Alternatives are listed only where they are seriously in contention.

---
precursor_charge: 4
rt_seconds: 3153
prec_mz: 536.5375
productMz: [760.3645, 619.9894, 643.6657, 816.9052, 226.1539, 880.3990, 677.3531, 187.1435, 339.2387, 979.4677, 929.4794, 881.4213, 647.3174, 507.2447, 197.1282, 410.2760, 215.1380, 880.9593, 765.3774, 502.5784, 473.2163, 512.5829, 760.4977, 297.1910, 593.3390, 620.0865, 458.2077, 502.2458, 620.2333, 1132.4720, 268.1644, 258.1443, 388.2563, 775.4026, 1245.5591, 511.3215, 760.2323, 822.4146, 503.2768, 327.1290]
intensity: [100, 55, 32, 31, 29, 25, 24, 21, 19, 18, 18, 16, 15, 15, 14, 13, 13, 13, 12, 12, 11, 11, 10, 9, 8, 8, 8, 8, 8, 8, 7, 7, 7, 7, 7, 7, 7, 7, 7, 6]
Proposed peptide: LTAPKIPEGEKVDFDDIQK
Assignment confidence: 99%
Chemical formula: C96H155N23O32
Calculated monoisotopic mass: 2142.1208 Da
Error: +0.0 ppm
Intensity explained: 78%
Backbone bonds with an ion: 12 of 18
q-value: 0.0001
Taxon: Mus musculus
Precursor neutral mass: 2142.121 Da
Stretches of unproven order: P7-E8, G9-K11, F14-D15, I17-K19
Matched peaks:
187.1435 → a2
197.1282 → b2-H2O
215.1380 → b2
226.1539 → int(PK)
258.1443 → y2-NH3
268.1644 → b3-H2O
297.1910 → int(APK)
339.2387 → int(PKI)
388.2563 → y3
410.2760 → int(APKI)
503.2768 → y4
507.2447 → y13+++
511.3215 → b5
619.9894 → y16+++
643.6657 → y17+++
647.3174 → y11++
677.3531 → y18+++
760.3645 → y13++
765.3774 → y6
816.9052 → y14++
880.3990 → y7
880.9593 → y15++
929.4794 → y16++
979.4677 → y8

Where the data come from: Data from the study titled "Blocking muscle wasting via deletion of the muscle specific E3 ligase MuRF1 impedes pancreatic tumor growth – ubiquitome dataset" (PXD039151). Sample from Mus musculus. Tibialis anterior muscles pooled per group (3-6 mice), proteins extracted and trypsin digested, diGly (K-ε-GG) peptides enriched with the PTMScan Ubiquitin Remnant Motif kit, LC-MS/MS on Orbitrap Fusion Lumos. The sample: material: tibialis anterior muscle (pooled); extract: diGly (K-ε-GG) ubiquitin remnant peptide enrichment. Proteins were subjected to digestion with trypsin. The instrument in this experiment was Orbitrap Fusion Lumos; ions were fragmented by HCD.